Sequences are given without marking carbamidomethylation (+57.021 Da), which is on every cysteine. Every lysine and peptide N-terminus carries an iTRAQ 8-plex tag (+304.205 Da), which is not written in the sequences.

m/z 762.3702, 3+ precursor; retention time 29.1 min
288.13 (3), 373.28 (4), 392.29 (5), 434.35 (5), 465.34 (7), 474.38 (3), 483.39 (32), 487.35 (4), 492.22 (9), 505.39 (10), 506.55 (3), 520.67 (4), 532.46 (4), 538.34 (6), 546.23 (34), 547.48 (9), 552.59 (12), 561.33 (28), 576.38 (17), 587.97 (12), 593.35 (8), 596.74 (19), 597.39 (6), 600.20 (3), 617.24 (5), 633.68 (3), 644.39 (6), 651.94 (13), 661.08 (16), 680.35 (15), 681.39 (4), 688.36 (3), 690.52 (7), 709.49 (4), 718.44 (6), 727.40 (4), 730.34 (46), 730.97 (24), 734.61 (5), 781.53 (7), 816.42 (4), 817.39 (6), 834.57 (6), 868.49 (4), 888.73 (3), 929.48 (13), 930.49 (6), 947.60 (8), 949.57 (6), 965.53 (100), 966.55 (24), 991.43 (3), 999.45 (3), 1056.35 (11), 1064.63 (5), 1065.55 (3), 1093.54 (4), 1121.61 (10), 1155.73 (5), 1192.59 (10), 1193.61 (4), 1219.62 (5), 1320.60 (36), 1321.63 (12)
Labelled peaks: 288.13 (y2) | 492.22 (y4) | 593.35 (y5) | 680.35 (y6) | 781.53 (y7) | 868.49 (y8) | 965.53 (y9) | 483.39 (y9(2+)) | 1093.54 (y10) | 392.29 (b1) | 505.39 (b2) | 576.38 (b3) | 690.52 (b4) | 834.57 (b6) | 949.57 (b7) | 1064.63 (b8) | 1121.61 (b9) | 561.33 (b9(2+)) | 1192.59 (b10) | 596.74 (b10(2+)) | 1320.60 (b11) | 661.08 (b11(2+)) | 709.49 (b12(2+)) | 999.45 (b18(2+)) | 1056.35 (b19(2+)) | 487.35 (b2-H2O) | 730.34 (b5-NH3) | 816.42 (b6-H2O) | 587.97 (b10-H2O(2+)) | 651.94 (b11-H2O(2+)) | 506.55 (b2 M+1) | 681.39 (y6 M+1) | 966.55 (y9 M+1) | 1065.55 (b8 M+1) | 1193.61 (b10 M+1) | 1321.63 (b11 M+1)
Sequences that fit:
1) SIANGSDDGAQPSTSTGM(ox)IR (confident)
Modified residues: oxidation on M18
Chemical formula: C84[13C]7H153N28[15N]O37S
Precursor error: -0.9 ppm
Cleavages seen: 17 of 19
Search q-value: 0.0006
Protein match: SUMO-activating enzyme subunit 2 (Uba2, A0ABK0M3G2)
Protein positions: 564-583
Order not fixed by the main ion series: G5-S6, G17-M18

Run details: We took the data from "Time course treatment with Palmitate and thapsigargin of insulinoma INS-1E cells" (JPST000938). Species: Rattus rattus. Sample details: material: INS-1E insulinoma cells; strain: INS-1E. Protease for the digest: trypsin. Note that the data were acquired on LTQ Orbitrap Velos with CID fragmentation. Low-resolution MS/MS; allow 0.5 m/z on fragment masses.